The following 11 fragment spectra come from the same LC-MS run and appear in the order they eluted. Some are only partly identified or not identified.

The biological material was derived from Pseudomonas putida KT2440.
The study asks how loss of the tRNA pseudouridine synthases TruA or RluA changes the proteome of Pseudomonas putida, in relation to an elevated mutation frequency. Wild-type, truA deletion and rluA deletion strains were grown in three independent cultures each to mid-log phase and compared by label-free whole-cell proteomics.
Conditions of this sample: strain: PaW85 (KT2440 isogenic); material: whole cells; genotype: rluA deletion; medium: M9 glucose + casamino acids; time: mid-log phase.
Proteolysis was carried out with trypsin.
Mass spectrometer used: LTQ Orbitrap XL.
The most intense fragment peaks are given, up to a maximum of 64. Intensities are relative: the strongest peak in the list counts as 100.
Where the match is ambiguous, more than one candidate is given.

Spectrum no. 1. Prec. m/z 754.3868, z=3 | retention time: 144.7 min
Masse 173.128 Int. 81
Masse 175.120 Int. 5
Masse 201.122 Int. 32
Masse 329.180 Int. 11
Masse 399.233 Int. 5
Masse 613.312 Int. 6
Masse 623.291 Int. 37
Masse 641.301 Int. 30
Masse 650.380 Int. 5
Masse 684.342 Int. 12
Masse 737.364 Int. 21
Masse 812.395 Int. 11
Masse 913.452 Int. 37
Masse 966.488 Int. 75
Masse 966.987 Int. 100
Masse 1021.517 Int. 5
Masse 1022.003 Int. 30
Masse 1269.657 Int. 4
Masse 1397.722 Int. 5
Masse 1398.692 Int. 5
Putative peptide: TVQPAATGHGAAATLTQAFQYR as its M+1 isotope
Confidence: 0.90
Assigned peaks:
a2	173.13
y1	175.12
b2	201.12
b3	329.18
y4	613.31
y5	684.34
y6	812.40
y7	913.45
y19^2+	966.49
y19^2+ isotope	966.99
y20-H2O^2+	1021.52
y20-NH3^2+	1022.00
y11	1269.66
y13	1397.72

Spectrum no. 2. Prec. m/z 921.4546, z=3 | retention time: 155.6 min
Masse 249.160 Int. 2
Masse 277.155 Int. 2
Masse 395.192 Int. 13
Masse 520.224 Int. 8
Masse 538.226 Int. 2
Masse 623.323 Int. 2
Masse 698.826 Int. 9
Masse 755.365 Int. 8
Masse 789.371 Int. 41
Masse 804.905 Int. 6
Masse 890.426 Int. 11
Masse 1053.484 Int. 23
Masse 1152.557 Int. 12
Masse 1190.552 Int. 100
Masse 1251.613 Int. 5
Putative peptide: DFKGVYHLTGDYIVVYTPGHGHER as its M+2 isotope
Confidence: 0.90
Assigned peaks:
internal YI-CO	249.16
internal YI	277.16
y7^2+	395.19
b12^2+	698.83
b13^2+	755.37
y7	789.37
b14^2+	804.91
y8	890.43
y9	1053.48
y10	1152.56
y11	1251.61

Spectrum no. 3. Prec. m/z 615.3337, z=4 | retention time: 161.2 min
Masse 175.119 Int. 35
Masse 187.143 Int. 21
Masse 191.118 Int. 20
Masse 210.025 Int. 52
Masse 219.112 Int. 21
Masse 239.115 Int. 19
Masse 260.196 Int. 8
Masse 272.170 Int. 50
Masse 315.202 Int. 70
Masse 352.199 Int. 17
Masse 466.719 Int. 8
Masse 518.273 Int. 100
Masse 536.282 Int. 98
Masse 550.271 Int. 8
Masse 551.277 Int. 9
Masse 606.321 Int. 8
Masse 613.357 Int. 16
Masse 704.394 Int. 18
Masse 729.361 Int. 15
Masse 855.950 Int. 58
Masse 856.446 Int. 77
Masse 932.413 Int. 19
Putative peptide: HTIPSPLSDTTSFEKINQSIIK as its M+2 isotope
Confidence: 0.90
Assigned peaks:
y3^2+	187.14
b2	239.12
y2	260.20
y8^3+	315.20
b3	352.20
b5-H2O	518.27
b5	536.28
y12^2+	704.39
y15^2+	855.95
y15^2+ isotope	856.45

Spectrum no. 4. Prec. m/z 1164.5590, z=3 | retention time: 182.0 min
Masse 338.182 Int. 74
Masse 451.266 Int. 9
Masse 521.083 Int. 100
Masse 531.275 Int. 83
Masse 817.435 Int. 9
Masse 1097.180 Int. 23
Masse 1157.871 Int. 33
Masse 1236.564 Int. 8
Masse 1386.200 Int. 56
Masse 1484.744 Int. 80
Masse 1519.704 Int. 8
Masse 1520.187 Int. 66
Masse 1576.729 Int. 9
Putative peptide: ISHLGYSFIHGTFKDFDGNFSWDSAKPEASK as its M+3 isotope
Confidence: 0.50
Alternatives: ISHLGYSFIHGTFKDFDGN[+0.9840]FSWDSAKPEASK as its M+2 isotope (0.10); none of these (0.40)
Assigned peaks for the first candidate:
b3	338.18
b4	451.27
y5	531.28
y8	817.44
parent-NH3^3+	1157.87
y27^2+	1519.70

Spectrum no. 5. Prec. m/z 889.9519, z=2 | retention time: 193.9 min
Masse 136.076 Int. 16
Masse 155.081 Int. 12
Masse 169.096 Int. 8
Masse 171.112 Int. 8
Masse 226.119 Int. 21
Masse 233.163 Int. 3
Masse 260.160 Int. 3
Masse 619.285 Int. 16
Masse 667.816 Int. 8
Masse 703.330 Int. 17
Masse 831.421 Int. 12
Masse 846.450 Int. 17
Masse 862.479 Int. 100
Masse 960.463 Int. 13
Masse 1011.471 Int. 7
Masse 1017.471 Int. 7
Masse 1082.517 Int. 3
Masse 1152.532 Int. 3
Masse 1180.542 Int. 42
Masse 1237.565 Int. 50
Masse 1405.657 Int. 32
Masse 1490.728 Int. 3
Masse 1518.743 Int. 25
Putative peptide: RMPAEFVEGYGPALIGA as its M+1 isotope
Confidence: 0.95
Assigned peaks:
Y immonium	136.08
internal GP	155.08
internal PA	169.10
internal IG	171.11
internal GPA	226.12
y3	260.16
b11^2+	619.29
b12^2+	667.82
b13^2+	703.33
b7	831.42
b8	960.46
b9	1017.47
b10	1180.54
b11	1237.57
b13	1405.66
y15	1490.73
b14	1518.74

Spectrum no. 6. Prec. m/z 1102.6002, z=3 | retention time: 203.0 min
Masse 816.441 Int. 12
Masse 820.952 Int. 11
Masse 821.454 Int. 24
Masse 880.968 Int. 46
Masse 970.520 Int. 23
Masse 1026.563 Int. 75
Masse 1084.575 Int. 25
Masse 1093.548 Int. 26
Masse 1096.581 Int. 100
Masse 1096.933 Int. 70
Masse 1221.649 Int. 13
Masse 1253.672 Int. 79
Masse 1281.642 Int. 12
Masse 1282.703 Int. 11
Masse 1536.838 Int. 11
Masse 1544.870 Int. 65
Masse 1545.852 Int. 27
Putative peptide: GIRDDELLLLDLHQEPLLHQEAWGLKPR as its M+1 isotope
Confidence: 0.60
Alternatives: none of these (0.40)
Assigned peaks:
b14^2+	816.44
b15^2+	880.97
y17^2+	1026.56
parent-NH3^3+	1096.58
y10	1221.65
b11	1253.67
y13	1544.87

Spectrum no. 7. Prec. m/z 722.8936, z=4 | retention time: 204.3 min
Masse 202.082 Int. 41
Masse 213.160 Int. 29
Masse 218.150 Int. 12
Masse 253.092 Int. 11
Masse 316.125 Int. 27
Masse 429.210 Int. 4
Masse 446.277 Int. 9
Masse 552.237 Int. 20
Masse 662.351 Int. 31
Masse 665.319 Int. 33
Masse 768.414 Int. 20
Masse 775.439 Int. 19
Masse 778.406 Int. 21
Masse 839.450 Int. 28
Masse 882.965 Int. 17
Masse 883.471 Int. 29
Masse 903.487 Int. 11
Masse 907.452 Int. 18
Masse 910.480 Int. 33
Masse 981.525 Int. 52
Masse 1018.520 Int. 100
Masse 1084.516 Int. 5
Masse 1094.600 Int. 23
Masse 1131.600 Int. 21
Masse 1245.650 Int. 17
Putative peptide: VLEEEVRNDPQVTAVLIAAANSAALHR as its M+2 isotope
Confidence: 0.90
Assigned peaks:
b2	213.16
y7	768.41
y8	839.45
y9	910.48
y10	981.53
b9	1084.52
y11	1094.60

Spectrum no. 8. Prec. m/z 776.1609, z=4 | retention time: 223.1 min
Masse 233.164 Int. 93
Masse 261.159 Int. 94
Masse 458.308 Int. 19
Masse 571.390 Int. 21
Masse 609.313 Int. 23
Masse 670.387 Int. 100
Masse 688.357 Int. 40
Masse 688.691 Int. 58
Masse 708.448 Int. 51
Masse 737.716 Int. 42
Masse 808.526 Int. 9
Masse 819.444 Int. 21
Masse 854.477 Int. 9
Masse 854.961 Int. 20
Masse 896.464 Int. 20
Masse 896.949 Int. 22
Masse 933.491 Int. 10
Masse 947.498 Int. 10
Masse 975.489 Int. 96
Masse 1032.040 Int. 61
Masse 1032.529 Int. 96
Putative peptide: VMIHQPLGGFQGQATDIEIHAQEILNIK as its M+1 isotope
Confidence: 0.45
Alternatives: VMIHQPLGGFQGQATDIEIHAQEILN[+0.9840]IK (0.10); none of these (0.45)
Assigned peaks for the first candidate:
b5	609.31
b6-H2O	688.36
b7	819.44
y15^2+	854.48
b9	933.49

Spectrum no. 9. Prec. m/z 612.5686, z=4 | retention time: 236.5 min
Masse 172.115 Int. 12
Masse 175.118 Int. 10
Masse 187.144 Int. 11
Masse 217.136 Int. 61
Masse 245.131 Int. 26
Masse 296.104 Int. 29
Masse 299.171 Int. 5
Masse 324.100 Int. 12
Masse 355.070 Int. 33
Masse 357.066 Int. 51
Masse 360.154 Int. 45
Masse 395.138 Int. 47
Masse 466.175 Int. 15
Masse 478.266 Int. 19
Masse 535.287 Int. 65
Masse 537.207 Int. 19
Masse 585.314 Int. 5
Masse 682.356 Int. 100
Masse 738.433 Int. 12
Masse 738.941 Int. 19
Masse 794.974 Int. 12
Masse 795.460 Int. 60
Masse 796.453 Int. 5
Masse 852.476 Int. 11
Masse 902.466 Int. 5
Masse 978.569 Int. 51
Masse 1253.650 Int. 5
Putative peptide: C[+57.0215]YAAAIVDSKIPFDVLFGPAYK as its M+2 isotope
Confidence: 0.90
Assigned peaks:
a2	296.10
b2	324.10
internal PFD	360.15
b3	395.14
b4	466.18
y4	478.27
y5	535.29
b5	537.21
y6	682.36
y11	1253.65

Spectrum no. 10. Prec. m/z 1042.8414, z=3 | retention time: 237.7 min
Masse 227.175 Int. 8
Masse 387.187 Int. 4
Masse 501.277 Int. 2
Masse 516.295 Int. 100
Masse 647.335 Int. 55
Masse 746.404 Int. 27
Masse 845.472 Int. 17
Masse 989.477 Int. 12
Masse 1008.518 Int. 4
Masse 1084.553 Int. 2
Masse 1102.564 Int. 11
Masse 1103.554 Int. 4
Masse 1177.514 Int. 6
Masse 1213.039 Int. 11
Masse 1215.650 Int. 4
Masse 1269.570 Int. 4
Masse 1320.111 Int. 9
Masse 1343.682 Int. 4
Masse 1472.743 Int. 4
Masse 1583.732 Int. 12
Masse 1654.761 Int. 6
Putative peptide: LILSDSN[+0.9840]SSALLQEAGNDDSSYVVMPMRL
Confidence: 0.80
Alternatives: none of these (0.20)
Assigned peaks:
b2	227.18
y4	516.30
y5	647.34
y6	746.40
y7	845.47
b10	989.48
b11-H2O	1084.55
b11	1102.56
b12	1215.65
b14	1472.74
y14	1583.73
y15	1654.76

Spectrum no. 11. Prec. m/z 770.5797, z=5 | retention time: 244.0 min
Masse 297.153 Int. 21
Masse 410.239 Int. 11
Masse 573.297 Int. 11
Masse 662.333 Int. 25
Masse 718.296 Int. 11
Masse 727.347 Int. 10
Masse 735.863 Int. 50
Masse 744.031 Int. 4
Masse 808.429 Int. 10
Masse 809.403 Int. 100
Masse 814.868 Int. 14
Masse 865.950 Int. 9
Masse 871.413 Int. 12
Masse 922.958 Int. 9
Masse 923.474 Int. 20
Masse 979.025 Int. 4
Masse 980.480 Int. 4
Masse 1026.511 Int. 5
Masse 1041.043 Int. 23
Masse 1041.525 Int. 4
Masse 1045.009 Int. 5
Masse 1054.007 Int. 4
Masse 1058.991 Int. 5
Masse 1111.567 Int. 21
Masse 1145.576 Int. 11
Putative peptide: MM[+15.9949]RPGEPPTKDAAETLFNNLFFSAERYDLSAVGR as its M+2 isotope
Confidence: 0.30
Alternatives: M[+15.9949]MRPGEPPTKDAAETLFNNLFFSAERYDLSAVGR as its M+2 isotope (0.20); M[+15.9949]MRPGEPPTKDAAETLFN[+0.9840]NLFFSAERYDLSAVGR as its M+1 isotope (0.05); none of these (0.45)
Assigned peaks for the first candidate:
y12^2+	662.33
b6	718.30
y13-NH3^2+	727.35
y13^2+	735.86
b20^3+	744.03
y14^2+	809.40
b15^2+	814.87
y15^2+	865.95
b16^2+	871.41
y16^2+	922.96
y18-NH3^2+	1045.01
b19^2+	1058.99